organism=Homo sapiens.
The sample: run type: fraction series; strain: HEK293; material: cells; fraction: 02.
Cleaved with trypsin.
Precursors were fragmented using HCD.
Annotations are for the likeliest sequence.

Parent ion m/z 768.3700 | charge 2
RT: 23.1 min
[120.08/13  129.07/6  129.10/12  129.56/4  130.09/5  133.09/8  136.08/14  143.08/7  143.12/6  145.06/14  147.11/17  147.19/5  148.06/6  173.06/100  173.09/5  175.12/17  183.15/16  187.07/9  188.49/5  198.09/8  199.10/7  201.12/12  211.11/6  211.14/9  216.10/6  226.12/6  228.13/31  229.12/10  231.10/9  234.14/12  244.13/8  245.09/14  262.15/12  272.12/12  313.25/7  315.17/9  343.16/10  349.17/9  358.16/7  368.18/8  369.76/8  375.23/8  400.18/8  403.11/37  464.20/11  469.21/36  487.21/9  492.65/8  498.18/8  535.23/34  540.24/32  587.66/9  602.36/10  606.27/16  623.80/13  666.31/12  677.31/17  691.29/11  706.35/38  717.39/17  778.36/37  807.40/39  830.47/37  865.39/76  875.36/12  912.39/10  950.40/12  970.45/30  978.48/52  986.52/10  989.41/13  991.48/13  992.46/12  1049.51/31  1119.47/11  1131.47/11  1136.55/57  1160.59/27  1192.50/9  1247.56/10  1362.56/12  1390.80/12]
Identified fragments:
147.11,y1 +K
234.14,y2 +S
349.17,y3 +D
464.20,y4 +D
535.23,y5 +A
606.27,y6 +A
677.31,y7 +A
778.36,y8 +T
865.39,y9 +S
978.48,y10 +L
1049.51,y11 +A
1136.55,y12 +S
173.06,b1 +[+43.0058]-E
272.12,b2 +V
400.18,b3 +Q
487.21,b4 +S
129.10,y1-H2O
130.09,y1-NH3
1247.56,y13-NH3
623.80,y13-H2O 2+
469.21,b4-H2O
540.24,b5-H2O
145.06,a1
244.13,a2
143.08,internal-AA
173.09,internal-TA
187.07,internal-AD
198.09,internal-QS-H2O
201.12,internal-LS
216.10,internal-QS
228.13,internal-VQ
315.17,internal-VQS
Shortlist: {"[+43.0058]-EVQSALSTAAADDSK": 0.99}
Mods: carbamylation on the N-terminus
Molecular formula: C61H102N18O28
Calculated monoisotopic mass: 1534.7111 Da
Mass error: +9.3 ppm
Share of listed intensity explained: 53%
Cleavages seen: 14 of 14
Protein's organism: Homo sapiens
Observed mass: 1534.725 Da
Order not shown by the fragments: none